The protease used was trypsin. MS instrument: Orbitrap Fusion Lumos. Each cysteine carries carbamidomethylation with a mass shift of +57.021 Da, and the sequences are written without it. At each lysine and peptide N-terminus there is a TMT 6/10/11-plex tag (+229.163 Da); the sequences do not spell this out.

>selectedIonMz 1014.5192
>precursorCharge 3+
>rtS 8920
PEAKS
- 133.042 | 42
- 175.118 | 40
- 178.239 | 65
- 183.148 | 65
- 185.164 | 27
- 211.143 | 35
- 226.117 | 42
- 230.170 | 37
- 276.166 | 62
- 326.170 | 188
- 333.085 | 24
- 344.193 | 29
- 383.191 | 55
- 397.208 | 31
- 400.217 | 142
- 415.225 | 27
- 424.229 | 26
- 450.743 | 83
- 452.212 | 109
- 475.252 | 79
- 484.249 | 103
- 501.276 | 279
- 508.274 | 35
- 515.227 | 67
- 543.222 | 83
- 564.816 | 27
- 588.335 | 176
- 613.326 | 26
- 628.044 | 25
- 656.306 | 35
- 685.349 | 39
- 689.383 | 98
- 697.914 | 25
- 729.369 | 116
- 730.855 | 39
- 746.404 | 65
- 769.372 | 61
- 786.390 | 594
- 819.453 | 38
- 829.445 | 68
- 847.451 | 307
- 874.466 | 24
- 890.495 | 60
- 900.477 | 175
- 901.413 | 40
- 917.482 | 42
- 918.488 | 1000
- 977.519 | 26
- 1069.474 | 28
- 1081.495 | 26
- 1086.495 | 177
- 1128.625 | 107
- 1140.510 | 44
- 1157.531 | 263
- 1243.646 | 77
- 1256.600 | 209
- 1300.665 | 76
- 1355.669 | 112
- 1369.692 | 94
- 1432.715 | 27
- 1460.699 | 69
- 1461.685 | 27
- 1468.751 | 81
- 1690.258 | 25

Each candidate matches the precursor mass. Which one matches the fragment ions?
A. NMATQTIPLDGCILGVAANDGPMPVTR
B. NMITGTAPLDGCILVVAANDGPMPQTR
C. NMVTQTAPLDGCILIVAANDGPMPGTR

Candidate B.

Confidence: 0.99
Annotation: 133.042 -> immonium C(cam), 175.118 -> y1, 183.148 -> int PL-CO, 211.143 -> int PL, 226.117 -> int PQ, 230.170 -> cleaved tag, 276.166 -> y2, 326.170 -> int PLD, 333.085 -> int DGC, 383.191 -> int PLDG, 397.208 -> int APLD, 475.252 -> b2, 484.249 -> y4-NH3, 501.276 -> y4, 543.222 -> int PLDGC, 588.335 -> b3, 656.306 -> int PLDGCI, 689.383 -> b4, 729.369 -> y6, 746.404 -> b5, 786.390 -> y7, 819.453 -> a6, 829.445 -> b6-H2O, 847.451 -> b6, 890.495 -> a7, 900.477 -> b7-H2O, 901.413 -> y8, 918.488 -> b7, 1069.474 -> y10-NH3, 1086.495 -> y10, 1128.625 -> b9, 1140.510 -> y11-NH3, 1157.531 -> y11, 1243.646 -> b10, 1256.600 -> y12, 1300.665 -> b11, 1355.669 -> y13, 1432.715 -> a12, 1460.699 -> b12, 1468.751 -> y14